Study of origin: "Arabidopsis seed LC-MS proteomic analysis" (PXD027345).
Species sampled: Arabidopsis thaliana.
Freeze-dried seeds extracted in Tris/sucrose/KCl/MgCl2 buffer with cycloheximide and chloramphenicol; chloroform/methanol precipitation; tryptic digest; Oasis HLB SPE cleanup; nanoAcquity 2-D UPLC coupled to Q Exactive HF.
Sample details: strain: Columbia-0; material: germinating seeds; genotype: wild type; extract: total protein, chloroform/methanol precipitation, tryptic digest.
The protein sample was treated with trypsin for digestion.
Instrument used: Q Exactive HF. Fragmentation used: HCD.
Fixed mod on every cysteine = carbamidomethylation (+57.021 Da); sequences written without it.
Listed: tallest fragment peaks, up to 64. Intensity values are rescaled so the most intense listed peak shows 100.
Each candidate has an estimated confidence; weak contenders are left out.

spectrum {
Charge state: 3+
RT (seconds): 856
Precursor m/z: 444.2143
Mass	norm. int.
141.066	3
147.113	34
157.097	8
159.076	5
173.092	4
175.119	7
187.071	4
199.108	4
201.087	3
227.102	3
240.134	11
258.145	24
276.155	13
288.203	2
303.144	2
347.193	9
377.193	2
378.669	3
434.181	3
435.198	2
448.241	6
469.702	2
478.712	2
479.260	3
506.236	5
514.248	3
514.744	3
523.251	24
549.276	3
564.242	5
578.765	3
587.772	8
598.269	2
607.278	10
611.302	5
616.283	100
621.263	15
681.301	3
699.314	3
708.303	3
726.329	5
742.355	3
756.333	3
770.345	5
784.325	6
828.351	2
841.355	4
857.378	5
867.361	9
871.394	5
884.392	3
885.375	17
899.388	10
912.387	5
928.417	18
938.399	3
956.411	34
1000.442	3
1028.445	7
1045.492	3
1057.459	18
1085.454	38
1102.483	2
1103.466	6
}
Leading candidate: VGEYRDYTAEK
Assignment confidence: very high, 99%
Molecular formula: C58H87N15O21
Monoisotopic mass: 1329.6201 Da
Mass error: +0.7 ppm
Explained intensity: 50%
Backbone bonds with an ion: 9 of 10
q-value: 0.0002
Source protein: Late embryogenesis abundant protein At3g53040 (At3g53040, Q9LF88)
Protein positions: 270-280
Order taken from the database: Y4-R5
Ions assigned:
147.113 → y1
157.097 → b2
159.076 → int(GE-CO)
173.092 → int(TA)
187.071 → int(GE)
201.087 → int(AE)
258.145 → a3
276.155 → y2
347.193 → y3
435.198 → int(YRD)
448.241 → y4
506.236 → int(GEYR)
514.248 → y8-H2O^2+
523.251 → y8^2+
564.242 → int(EYRD)
578.765 → y9-H2O^2+
587.772 → y9^2+
607.278 → y10-H2O^2+
611.302 → y5
616.283 → y10^2+
726.329 → y6
1045.492 → y8